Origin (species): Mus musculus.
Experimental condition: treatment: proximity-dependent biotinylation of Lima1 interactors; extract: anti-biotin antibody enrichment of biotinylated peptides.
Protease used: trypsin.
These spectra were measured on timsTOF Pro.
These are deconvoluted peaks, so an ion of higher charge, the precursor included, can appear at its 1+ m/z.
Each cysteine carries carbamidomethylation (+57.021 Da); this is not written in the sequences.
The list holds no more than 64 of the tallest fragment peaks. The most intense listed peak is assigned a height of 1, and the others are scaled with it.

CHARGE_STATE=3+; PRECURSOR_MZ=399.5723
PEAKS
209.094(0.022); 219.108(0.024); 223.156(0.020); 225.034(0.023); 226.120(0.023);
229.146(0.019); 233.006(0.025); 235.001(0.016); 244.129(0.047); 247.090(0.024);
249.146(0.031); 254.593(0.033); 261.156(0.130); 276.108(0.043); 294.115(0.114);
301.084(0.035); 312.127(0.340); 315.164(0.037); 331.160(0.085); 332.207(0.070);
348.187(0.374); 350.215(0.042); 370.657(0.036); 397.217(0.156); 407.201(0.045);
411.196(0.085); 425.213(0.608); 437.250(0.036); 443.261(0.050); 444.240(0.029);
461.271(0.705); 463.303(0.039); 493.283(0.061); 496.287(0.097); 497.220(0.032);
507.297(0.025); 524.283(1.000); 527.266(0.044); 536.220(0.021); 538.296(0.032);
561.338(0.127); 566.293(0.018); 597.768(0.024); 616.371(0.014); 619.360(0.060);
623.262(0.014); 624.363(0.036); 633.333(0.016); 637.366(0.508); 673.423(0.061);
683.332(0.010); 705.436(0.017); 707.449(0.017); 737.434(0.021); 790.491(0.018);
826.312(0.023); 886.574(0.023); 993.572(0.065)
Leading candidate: SSHIVLVISNK - 99%
Modified residues: none; Molecular formula: C53H93N15O16; Calculated monoisotopic mass: 1195.6925 Da; Precursor error: +2.2 ppm; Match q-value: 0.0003; Protein: Trifunctional purine biosynthetic protein adenosine-3 (Gart, Q64737); Location: 834-844; Measured neutral mass: 1195.695 Da; Residues whose order the peaks leave open: S1-H3, N10-K11
Explained peaks:
mz,ion
261.16,y2
348.19,y3
461.27,y4
673.42,y6
312.13,b3
425.21,b4
524.28,b5
637.37,b6
244.13,y2-NH3
331.16,y3-NH3
443.26,y4-H2O
444.24,y4-NH3
407.20,b4-H2O
619.36,b6-H2O
397.22,a4
496.29,a5
315.16,int. ISN
350.22,int. HIV
437.25,int. SHIV
463.30,int. HIVL